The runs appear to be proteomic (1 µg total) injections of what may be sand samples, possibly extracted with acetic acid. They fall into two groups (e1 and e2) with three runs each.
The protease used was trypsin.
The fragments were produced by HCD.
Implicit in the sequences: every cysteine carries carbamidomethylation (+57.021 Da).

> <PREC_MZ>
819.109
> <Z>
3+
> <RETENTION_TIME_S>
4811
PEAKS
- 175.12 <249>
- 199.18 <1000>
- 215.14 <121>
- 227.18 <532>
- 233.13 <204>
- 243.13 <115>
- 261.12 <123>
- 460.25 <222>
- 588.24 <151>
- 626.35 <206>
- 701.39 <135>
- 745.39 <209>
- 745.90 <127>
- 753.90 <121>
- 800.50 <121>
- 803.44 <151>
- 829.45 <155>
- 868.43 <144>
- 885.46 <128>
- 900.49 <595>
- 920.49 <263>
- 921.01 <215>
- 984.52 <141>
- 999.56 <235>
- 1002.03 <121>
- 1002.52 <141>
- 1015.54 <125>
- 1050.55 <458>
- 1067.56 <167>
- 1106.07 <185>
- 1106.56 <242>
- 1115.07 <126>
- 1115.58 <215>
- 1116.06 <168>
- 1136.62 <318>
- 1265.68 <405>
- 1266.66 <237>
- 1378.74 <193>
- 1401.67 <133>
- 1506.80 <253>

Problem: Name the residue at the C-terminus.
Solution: Arginine, symbol R.

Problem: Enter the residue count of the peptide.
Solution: Number of residues: 21.

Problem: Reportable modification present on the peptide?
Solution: No, none.

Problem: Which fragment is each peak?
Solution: 175.12 = y1 | 460.25 = y4 | 701.39 = y6 | 829.45 = y7 | 900.49 = y8 | 999.56 = y9 | 1136.62 = y10 | 1265.68 = y11 | 1378.74 = y12 | 1506.80 = y13 | 753.90 = y13^2+ | 803.44 = y14^2+ | 920.49 = y16^2+ | 1002.03 = y17^2+ | 1050.55 = y18^2+ | 1115.07 = y19^2+ | 227.18 = b2 | 745.39 = y13-NH3^2+ | 1106.07 = y19-H2O^2+ | 1106.56 = y19-NH3^2+ | 199.18 = a2 | 215.14 = internal-IE-CO | 233.13 = internal-PY-CO | 243.13 = internal-IE | 261.12 = internal-PY | 1115.58 = y19^2+ isotope

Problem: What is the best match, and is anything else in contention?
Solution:
1. IIEPYSFVQIEHVAQQIGIDR: 0.99

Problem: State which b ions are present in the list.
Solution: b2.

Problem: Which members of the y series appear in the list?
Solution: y1, y4, y6, y7, y8, y9, y10, y11, y12, y13, y14, y16, y17, y18 and y19.

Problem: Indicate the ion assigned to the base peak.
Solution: The peak at m/z 199.18 is a2: the first 2 residues (II), charge 1+, minus CO.